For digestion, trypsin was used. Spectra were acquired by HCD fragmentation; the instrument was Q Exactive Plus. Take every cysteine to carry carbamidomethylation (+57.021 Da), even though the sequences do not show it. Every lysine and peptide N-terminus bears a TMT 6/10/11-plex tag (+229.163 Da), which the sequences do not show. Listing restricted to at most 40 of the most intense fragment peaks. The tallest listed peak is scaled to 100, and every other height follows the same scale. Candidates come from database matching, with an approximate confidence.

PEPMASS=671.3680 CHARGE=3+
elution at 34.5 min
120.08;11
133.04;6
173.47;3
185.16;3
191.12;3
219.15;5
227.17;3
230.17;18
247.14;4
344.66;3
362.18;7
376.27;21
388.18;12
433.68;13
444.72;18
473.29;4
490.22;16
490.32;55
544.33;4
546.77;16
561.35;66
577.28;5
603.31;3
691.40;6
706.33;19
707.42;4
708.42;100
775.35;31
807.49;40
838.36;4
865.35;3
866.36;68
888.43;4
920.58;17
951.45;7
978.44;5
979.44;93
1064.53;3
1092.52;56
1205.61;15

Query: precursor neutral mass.
It is 2011.082 Da, since (m/z − 1.00728) × 3 gives that value.

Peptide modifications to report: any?
No, none to report.

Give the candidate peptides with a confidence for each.
EMSECLLLVFANK, probability 0.99

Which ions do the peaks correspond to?
imm F: 120.08
imm C(cam): 133.04
int(VF-CO): 219.15
int(LL): 227.17
intact tag: 230.17
int(VF): 247.14
y1: 376.27
y2-NH3: 473.29
y2: 490.32
y3-NH3: 544.33
y3: 561.35
b3: 577.28
y4-NH3: 691.40
b4: 706.33
y4: 708.42
y5: 807.49
a5: 838.36
b5: 866.36
y6: 920.58
a6: 951.45
b6: 979.44
a7: 1064.53
b7: 1092.52
b8: 1205.61

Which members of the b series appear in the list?
b3, b4, b5, b6, b7 and b8.

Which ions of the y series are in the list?
y1, y2, y3, y4, y5 and y6.